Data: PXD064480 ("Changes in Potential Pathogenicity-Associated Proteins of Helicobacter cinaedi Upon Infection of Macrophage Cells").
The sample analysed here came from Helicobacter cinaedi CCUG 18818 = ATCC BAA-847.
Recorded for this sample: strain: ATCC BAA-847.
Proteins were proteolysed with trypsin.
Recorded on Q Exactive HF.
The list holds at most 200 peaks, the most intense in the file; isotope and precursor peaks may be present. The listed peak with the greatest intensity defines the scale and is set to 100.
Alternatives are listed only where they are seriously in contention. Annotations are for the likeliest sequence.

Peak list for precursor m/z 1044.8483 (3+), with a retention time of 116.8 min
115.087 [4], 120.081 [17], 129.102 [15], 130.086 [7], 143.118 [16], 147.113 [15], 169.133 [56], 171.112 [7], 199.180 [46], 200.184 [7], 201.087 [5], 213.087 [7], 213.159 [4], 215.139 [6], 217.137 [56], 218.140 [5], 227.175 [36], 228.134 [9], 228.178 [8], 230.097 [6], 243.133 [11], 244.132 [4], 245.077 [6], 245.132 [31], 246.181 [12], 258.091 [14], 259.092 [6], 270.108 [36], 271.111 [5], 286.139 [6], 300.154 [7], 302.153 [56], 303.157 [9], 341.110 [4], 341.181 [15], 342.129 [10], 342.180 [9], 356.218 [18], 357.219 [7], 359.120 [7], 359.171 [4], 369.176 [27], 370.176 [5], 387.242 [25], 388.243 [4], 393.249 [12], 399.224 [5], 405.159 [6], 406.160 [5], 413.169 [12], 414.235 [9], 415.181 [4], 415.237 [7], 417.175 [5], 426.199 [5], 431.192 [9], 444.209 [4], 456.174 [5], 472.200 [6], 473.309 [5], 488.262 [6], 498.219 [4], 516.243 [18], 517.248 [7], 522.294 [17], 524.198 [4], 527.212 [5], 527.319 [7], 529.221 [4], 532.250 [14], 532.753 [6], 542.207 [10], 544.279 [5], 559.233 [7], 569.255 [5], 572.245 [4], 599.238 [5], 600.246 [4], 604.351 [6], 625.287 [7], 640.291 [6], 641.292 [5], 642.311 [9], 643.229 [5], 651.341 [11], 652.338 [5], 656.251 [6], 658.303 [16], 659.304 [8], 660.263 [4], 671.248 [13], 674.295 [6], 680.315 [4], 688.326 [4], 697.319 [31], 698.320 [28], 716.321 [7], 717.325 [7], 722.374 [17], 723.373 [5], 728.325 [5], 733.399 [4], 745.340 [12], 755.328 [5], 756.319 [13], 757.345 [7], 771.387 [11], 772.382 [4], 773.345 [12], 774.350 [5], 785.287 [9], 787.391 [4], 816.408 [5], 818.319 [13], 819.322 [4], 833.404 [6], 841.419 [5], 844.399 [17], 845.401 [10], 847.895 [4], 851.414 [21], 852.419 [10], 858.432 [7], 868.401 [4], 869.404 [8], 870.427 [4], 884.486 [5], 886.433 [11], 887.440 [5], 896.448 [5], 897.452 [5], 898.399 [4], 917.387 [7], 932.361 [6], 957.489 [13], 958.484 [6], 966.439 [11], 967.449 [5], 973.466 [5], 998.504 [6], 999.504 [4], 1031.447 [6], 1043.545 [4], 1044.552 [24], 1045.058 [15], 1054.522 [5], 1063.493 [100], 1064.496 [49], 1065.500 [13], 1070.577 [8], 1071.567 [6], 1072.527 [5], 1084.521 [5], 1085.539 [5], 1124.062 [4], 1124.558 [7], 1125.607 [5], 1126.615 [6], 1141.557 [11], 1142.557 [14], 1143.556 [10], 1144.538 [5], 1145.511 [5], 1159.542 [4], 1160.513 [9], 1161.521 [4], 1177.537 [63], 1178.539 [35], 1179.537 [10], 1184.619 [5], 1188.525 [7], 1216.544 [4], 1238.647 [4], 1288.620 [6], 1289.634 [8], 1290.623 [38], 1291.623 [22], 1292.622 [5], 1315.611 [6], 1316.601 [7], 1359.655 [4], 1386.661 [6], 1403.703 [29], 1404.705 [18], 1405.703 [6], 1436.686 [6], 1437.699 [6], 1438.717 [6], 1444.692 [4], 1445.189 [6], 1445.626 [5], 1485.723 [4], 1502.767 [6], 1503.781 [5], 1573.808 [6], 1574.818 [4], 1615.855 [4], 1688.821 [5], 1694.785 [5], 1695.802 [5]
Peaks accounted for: 120.081: imm F, 129.102: y1-H2O, 130.086: y1-NH3, 143.118: internal-GI-CO, 147.113: y1, 171.112: internal-GI, 199.180: internal-LI-CO, 200.184: internal-LI-CO+i, 201.087: internal-EA, 213.087: internal-PD, 213.159: internal-VL, 215.139: internal-IE-CO, 217.137: a2, 218.140: a2+i, 227.175: internal-LI, 228.134: internal-NI, 228.178: internal-LI+i, 243.133: internal-IE, 245.077: internal-ED, 245.132: b2, 246.181: y2, 259.092: internal-EE, 286.139: internal-DAV, 300.154: internal-GIE, 302.153: b3, 303.157: b3+i, 341.110: internal-EDN-H2O, 342.129: internal-PDE, 359.120: internal-EDN, 393.249: y3, 399.224: internal-DAVL, 406.160: internal-EEF, 413.169: internal-PDEA, 414.235: internal-NISV, 415.181: internal-GIED, 431.192: internal-MGIE, 444.209: internal-EKDA, 456.174: internal-NPDE, 472.200: internal-IEDN, 522.294: y4, 532.250: y9^2, 532.753: y9^2+i, 542.207: internal-PDEAE, 544.279: b5, 651.341: y5, 652.338: y5+i, 671.248: internal-PDEAEE, 722.374: y6, 723.373: y6+i, 756.319: b7-NH3, 773.345: b7, 774.350: b7+i, 833.404: y7-H2O, 851.414: y7, 852.419: y7+i, 858.432: a8, 869.404: b8-NH3, 886.433: b8, 887.440: b8+i, 966.439: y8, 967.449: y8+i, 973.466: b9, 1054.522: b10-H2O, 1063.493: y9, 1064.496: y9+i, 1065.500: y9+2i, 1072.527: b10, 1124.062: y20^2, 1124.558: y20^2+i, 1141.557: b21^2, 1160.513: y10-NH3, 1161.521: y10-NH3+i, 1177.537: y10, 1178.539: y10+i, 1179.537: y10+2i, 1290.623: y11, 1291.623: y11+i, 1292.622: y11+2i, 1316.601: b12, 1359.655: y24^2, 1403.703: y12, 1404.705: y12+i, 1405.703: y12+2i, 1444.692: b13, 1502.767: y13, 1503.781: y13+i, 1573.808: y14, 1574.818: y14+i
Top candidate: LMGIEDNISVDEKDAVLINPDEAEEFVK
Certainty: 0.99
Alternatives: none
Formula: C136H218N32O50S
Mass error: +0.3 ppm
Matched intensity: 56%
Bonds covered: 24 of 27
Protein match: Fructose-1,6-bisphosphate aldolase, class II (fba, A0ABN0BAG8)
Species: Helicobacter cinaedi
Precursor neutral mass: 3131.523 Da